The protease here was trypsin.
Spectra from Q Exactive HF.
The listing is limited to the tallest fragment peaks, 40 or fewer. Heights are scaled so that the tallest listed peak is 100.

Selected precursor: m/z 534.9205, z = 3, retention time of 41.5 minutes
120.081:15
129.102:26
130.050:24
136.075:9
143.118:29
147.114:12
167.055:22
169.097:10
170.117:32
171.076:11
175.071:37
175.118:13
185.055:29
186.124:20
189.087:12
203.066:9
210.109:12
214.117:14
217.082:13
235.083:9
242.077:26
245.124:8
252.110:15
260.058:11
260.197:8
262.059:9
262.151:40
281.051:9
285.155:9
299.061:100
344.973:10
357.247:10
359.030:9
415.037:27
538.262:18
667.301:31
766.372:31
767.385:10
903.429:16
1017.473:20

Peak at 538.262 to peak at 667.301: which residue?
They sit 129.039 apart, and that matches glutamate (E) (residue mass 129.043).

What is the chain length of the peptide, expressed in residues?
14 residues in total.

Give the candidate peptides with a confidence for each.
DSGINVNHVEFESR, 99%

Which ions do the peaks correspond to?
F immonium 120.081, a2 175.071, y1 175.118, b2-H2O 185.055, b2 203.066, b3-H2O 242.077, y2-NH3 245.124, y2 262.151, internal-GIN 285.155, y4 538.262, y5 667.301, y6 766.372, y7 903.429, y8 1017.473

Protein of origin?
Alkaline protease 1 (alp1, P28296, Aspergillus fumigatus), residues 162 to 175.

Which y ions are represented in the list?
y1, y2, y4, y5, y6, y7 and y8.